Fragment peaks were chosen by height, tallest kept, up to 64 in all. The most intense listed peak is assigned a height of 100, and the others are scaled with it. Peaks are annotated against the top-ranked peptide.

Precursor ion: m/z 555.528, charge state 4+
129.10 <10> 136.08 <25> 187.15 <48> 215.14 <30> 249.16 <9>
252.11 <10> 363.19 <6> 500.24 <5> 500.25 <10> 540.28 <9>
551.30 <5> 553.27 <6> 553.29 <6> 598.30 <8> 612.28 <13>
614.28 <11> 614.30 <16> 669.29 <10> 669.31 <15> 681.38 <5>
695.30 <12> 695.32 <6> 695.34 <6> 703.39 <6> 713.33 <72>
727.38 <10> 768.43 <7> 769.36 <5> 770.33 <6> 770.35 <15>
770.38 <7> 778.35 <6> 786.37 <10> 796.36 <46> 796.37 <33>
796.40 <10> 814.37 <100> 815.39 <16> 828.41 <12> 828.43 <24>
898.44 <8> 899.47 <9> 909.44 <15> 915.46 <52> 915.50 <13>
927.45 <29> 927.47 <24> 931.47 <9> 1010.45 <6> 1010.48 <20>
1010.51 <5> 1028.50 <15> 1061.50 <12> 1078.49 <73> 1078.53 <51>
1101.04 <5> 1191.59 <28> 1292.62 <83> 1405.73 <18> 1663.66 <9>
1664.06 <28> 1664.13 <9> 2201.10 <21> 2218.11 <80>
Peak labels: 363.19: y(3) +SKE, 500.25: y(4) +H, 614.30: y(5) +N, 727.38: y(6) +I, 828.43: y(7) +T, 915.46: y(8) +S, 1078.53: y(9) +Y, 1191.59: y(10) +I, 1292.62: y(11) +T, 1405.73: y(12) +I, 703.39: y(12) 2+, 598.30: b(5), 713.33: b(6) +D, 814.37: b(7) +T, 927.45: b(8) +I, 1028.50: b(9) +T, 898.44: y(8)-NH3, 1061.50: y(9)-NH3, 695.30: b(6)-H2O, 796.36: b(7)-H2O, 909.44: b(8)-H2O, 1010.48: b(9)-H2O, 786.37: a(7), 899.47: a(8), 187.15: internal TI-CO, 215.14: internal TI, 252.11: internal NH, 612.28: internal PREND, 136.08: imm. Y
Interpretation: TPRENDTITIYSTINHSKE (confidence 99%)
Calculated monoisotopic mass: 2218.0866 Da; Matched intensity: 61%; Bonds covered: 12 of 18; Measured neutral mass: 2218.083 Da

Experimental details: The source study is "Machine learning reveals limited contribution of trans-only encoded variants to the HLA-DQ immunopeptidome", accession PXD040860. The material is from Homo sapiens. Experimental condition: run type: fraction series; strain: IHW09072; material: HLA-homozygous B lymphoblastoid cells; medium: RPMI with 15% fetal bovine serum and sodium pyruvate; extract: HLA-DQ-bound peptides (SPVL3 antibody affinity eluate); fraction: RP-HPLC fraction 20. No protease was used to prepare these peptides. The instrument was TripleTOF 5600.